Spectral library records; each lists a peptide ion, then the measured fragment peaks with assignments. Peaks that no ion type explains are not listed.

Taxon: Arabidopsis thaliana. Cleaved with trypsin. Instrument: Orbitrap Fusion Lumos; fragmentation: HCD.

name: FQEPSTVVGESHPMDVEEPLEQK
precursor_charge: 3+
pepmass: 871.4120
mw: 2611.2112
mz_array: [276.134,614.351,1314.619,259.107,1104.528,405.177,258.144,386.204,275.171,258.108,912.930,863.399,468.244,268.129,385.208,912.430,257.160,340.187,862.896,388.148,404.213,971.505,357.212,286.139,743.393,211.144,227.103,1538.710,1086.534,1169.545,701.280,411.162,199.144,248.139,854.387,240.098]
intensity_array: [1000,539,395,357,259,250,214,192,182,180,168,147,147,143,140,138,135,108,105,101,94,94,92,92,86,84,83,77,76,75,73,70,69,67,64,61]
annotation: ["b2","y5","y11","b2-17","y20^2","b3","y2-17","y3-18","y2","QE internal","y16^2 13C","y15^2 13C","PLEQ internal","PST-18 internal","PSTV internal","y16^2","y2-18","EPL internal","y15^2","b3-17","y3","y8","TVVG internal","PST internal","y6","PL internal","EP internal","y13","y9","b21^2","PMDVEE internal","GESH internal","VV internal","a2","y15-17^2","QE-18 internal"]
Match probability: 99%

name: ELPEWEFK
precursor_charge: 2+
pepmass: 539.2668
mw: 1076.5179
mz_array: [418.204,215.139,835.399,609.304,294.182,738.346,542.225,227.103,243.134,147.113,199.108,129.102,211.144,225.124,413.181,120.081,423.224,689.294,405.214,316.130,409.199,183.150,130.087,720.336,159.092]
intensity_array: [1000,737,700,282,221,211,208,176,114,106,101,99,98,76,68,63,59,55,52,50,50,40,34,28,26]
annotation: ["y6^2","a2","y6","y4","y2","y5","PEWE internal","PE internal","b2","y1","PE-28 internal","y1-18","LP internal","b2-18","PEW internal","Imm-F","y3","PEWEF internal","y3-18","EW internal","y6-18^2","LP-28 internal","y1-17","y5-18","Imm-W"]
Match probability: 99%

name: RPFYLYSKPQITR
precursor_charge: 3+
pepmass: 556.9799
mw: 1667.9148
mz_array: [614.363,307.686,677.379,927.475,840.443,1055.568,384.204,829.490,237.135,564.295,517.312,899.479,812.449,551.305,909.466,299.172]
intensity_array: [1000,286,223,215,193,145,144,135,134,122,91,89,84,73,61,61]
annotation: ["y5","y5^2","b5","b7","b6","b8","b3-17","y7","b2-17","b4","y4","a7","a6","parent-17^3","b7-18","y5-17^2"]
Match probability: 99%

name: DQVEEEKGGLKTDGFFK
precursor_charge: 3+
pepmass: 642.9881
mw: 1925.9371
mz_array: [244.093,842.441,792.905,1069.573,783.900,728.881,227.067,728.380,498.273,663.861,714.351,294.182,226.083,229.119,719.878,719.376,343.162,201.123,833.426,216.098,535.290,1051.560,1012.544,259.094,590.330]
intensity_array: [1000,750,559,304,246,221,202,191,182,180,174,173,117,106,100,95,94,90,87,85,70,65,63,59,55]
annotation: ["b2","y7","y14^2","y10","y14-18^2","y13^2 13C","b2-17","y13^2","y4","y12^2","y6","y2","b2-18","VE internal","y13-18^2 13C","y13-18^2","b3","VE-28 internal","y15-18^2","a2","y10^2","y10-18","y9","EE internal","y11-18^2"]
Match probability: 99%